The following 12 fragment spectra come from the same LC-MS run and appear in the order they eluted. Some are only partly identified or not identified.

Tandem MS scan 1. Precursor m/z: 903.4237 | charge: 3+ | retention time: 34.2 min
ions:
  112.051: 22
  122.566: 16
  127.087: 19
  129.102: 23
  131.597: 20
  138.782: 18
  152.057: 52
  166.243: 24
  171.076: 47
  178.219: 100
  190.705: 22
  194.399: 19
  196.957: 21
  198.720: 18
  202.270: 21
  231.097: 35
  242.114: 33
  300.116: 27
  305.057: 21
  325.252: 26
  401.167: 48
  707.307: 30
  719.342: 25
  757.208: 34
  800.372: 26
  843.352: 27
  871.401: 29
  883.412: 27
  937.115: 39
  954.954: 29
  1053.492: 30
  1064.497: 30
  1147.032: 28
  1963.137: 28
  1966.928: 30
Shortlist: unidentified

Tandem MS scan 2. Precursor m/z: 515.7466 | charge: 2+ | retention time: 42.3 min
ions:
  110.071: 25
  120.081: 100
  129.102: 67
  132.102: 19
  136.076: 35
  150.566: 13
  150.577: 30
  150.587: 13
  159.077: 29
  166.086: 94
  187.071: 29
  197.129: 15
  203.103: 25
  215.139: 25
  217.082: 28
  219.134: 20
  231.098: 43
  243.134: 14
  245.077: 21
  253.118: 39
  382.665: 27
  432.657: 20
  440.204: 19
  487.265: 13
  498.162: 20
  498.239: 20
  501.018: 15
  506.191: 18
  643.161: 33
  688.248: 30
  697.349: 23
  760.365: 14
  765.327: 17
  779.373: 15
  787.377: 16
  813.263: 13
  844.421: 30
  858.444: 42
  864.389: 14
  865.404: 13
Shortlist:
- GEFKQTSSF (likely)
Peaks accounted for: 120.081: Imm-F, 159.077: a2, 166.086: y1, 187.071: b2, 253.118: y2, 697.349: y6, 760.365: b7-H2O, 844.421: y7, 865.404: b8

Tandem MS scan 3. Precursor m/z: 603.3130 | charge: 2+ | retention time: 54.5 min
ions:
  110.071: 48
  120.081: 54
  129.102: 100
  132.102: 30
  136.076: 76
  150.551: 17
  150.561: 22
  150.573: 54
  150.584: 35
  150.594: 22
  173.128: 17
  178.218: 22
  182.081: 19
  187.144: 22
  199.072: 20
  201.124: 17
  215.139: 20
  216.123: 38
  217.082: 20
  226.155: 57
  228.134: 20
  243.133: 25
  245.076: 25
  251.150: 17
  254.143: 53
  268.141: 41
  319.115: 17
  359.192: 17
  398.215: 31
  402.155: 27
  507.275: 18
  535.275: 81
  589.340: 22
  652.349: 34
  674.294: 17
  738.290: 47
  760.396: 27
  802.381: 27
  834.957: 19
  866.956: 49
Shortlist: unknown

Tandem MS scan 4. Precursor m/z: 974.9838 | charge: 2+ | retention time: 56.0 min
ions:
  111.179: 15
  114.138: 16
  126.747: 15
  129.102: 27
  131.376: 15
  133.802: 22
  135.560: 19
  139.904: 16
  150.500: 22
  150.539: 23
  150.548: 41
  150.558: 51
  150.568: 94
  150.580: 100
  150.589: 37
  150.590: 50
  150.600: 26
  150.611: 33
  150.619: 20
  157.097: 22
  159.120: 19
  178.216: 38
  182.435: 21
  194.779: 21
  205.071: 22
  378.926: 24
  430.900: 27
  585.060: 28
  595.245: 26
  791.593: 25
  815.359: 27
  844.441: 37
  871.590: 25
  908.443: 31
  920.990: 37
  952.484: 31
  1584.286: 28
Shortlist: none found

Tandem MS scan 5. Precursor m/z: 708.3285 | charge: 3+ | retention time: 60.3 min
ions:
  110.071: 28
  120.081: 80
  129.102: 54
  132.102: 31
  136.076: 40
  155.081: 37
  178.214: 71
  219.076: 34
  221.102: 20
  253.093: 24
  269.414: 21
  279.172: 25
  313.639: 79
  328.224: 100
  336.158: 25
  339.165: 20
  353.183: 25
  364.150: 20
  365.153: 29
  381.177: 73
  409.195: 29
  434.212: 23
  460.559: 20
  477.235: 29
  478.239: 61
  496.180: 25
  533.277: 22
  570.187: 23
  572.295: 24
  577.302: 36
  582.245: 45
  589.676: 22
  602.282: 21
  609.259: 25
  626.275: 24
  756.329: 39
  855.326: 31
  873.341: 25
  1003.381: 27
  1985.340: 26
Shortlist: unknown

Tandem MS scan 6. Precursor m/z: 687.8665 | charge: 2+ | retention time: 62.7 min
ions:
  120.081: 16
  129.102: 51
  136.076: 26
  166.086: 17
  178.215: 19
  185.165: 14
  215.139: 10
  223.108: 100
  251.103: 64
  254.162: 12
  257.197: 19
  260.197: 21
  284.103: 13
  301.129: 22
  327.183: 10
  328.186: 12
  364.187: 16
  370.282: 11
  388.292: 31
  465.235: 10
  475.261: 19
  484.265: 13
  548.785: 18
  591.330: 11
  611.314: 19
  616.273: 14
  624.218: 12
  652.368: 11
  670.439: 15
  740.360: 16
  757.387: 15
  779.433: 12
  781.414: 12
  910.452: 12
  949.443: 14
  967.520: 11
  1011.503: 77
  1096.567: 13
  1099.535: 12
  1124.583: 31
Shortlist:
- ERLPDEKVELF (very likely)
PTMs: none | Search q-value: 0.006 | Organism: Homo sapiens
Peaks accounted for: 120.081: Imm-F, 166.086: y1, 475.261: b8-H2O 2+, 484.265: b8 2+, 548.785: b9 2+, 611.314: b5, 740.360: b6, 967.520: b8, 1096.567: b9

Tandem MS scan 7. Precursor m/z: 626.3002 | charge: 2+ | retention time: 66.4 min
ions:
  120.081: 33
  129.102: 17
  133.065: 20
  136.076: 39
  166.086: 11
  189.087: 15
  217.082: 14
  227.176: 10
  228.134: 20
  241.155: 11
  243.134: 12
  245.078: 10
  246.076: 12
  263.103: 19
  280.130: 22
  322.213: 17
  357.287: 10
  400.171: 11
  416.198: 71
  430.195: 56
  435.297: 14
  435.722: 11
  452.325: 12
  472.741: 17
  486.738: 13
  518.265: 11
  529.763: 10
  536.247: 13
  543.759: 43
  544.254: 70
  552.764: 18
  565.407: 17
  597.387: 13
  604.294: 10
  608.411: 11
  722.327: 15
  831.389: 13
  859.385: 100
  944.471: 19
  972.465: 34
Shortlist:
- SEYRWHINF (very likely)
PTMs: none | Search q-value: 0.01 | Organism: Homo sapiens
Peaks accounted for: 120.081: Imm-F, 136.076: Imm-Y, 166.086: y1, 189.087: a2, 217.082: b2, 228.134: internal IN, 263.103: y2-NH3, 280.130: y2, 430.195: b6 2+, 486.738: b7 2+, 518.265: y7 2+, 536.247: b4, 543.759: b8 2+, 722.327: b5, 831.389: a6, 859.385: b6, 944.471: a7, 972.465: b7

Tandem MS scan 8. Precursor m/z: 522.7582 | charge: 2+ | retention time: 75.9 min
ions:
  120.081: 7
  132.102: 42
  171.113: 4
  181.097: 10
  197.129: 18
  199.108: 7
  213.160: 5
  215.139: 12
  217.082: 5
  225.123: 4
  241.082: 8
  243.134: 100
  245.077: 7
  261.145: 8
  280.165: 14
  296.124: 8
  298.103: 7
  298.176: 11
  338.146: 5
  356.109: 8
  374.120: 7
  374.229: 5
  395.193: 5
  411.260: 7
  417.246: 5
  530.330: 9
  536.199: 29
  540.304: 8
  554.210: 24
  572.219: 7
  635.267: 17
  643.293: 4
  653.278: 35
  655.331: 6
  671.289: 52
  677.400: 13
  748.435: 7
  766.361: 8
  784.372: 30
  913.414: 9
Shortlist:
- EEDPTVLEL (very likely)
PTMs: none | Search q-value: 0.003 | Organism: Homo sapiens
Peaks accounted for: 132.102: y1, 171.113: internal PT-CO, 181.097: internal PT-H2O, 199.108: internal PT, 213.160: internal VL, 217.082: internal ED-CO, 241.082: b2-H2O, 243.134: y2-H2O, 245.077: internal ED, 261.145: y2, 280.165: internal PTV-H2O, 298.176: internal PTV, 356.109: b3-H2O, 374.120: b3, 374.229: y3, 411.260: internal PTVL, 540.304: internal PTVLE, 554.210: b5-H2O, 572.219: b5, 643.293: a6, 653.278: b6-H2O, 671.289: b6, 766.361: b7-H2O, 784.372: b7, 913.414: b8

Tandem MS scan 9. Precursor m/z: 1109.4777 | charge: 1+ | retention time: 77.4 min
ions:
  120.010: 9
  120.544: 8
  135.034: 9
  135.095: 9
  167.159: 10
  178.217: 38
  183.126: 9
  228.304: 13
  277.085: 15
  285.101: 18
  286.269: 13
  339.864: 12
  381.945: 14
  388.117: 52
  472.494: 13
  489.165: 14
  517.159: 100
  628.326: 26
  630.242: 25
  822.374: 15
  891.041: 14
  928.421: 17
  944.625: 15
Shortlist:
- [Gln->pyro-Glu]-QEM[Oxidation]ELLNAY (toss-up)
Peaks accounted for: 277.085: internal EM[Oxidation], 388.117: b3, 489.165: a4, 517.159: b4, 630.242: b5, 928.421: b8

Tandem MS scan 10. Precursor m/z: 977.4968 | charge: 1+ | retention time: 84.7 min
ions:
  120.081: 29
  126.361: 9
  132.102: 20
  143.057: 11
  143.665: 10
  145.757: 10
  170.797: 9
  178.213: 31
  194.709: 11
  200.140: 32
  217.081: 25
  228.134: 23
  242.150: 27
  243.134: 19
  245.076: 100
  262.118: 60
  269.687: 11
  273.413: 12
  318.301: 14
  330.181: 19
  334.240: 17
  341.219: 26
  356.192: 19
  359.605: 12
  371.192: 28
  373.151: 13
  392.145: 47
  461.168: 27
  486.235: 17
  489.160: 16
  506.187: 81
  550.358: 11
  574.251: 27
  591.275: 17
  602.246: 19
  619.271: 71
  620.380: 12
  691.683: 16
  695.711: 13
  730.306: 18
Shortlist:
- DEFNIQVL (very likely)
PTMs: none | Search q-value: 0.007 | Organism: Homo sapiens
Peaks accounted for: 120.081: Imm-F, 132.102: y1, 200.140: internal NI-CO, 217.081: a2, 228.134: internal NI, 242.150: internal IQ, 245.076: b2, 262.118: internal FN, 341.219: y3-H2O, 356.192: internal NIQ, 392.145: b3, 489.160: b4-NH3, 506.187: b4, 591.275: a5, 602.246: b5-NH3, 619.271: b5, 730.306: b6-NH3

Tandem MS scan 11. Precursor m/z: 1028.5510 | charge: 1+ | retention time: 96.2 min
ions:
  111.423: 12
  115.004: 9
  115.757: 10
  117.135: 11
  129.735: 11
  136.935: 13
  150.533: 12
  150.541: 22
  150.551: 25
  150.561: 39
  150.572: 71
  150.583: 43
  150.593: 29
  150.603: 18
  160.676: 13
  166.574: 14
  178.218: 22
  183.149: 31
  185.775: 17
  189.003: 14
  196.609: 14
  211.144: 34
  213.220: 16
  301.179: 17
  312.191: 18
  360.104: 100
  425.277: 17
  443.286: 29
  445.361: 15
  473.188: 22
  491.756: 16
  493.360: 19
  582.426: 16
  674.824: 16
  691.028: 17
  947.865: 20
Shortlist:
- DEDILPLTL (very likely)
PTMs: none | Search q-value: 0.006 | Organism: Homo sapiens
Peaks accounted for: 312.191: internal PLT, 360.104: b3, 425.277: y4-H2O, 443.286: y4, 473.188: b4

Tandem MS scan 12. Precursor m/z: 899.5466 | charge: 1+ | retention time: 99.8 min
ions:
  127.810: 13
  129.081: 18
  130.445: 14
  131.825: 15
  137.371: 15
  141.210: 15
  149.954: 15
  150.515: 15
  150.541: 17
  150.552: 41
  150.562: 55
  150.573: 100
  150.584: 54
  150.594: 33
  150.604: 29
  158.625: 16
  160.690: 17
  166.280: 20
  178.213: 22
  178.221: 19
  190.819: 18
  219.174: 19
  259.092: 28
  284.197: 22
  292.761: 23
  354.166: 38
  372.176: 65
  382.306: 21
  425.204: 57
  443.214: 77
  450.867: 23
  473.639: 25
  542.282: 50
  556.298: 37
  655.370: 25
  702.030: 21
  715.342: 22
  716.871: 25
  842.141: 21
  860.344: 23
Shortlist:
- EELAVLLL (toss-up)
- LEEALVLI (long shot)
Peaks accounted for for the first candidate: 259.092: b2, 284.197: internal LAV, 372.176: b3, 425.204: b4-H2O, 443.214: b4, 542.282: b5, 655.370: b6

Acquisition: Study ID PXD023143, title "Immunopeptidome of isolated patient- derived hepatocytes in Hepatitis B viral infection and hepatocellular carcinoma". The specimen is from Homo sapiens. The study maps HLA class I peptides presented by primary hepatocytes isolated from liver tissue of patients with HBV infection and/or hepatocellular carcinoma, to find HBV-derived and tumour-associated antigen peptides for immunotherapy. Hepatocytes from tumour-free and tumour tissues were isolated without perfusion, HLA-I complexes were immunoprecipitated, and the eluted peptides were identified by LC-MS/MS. Sample conditions: extract: HLA-I bound peptides (immunoprecipitation). Undigested sample; no protease applied. The fragmentation method was HCD, and the measurements were made on Orbitrap Fusion Lumos.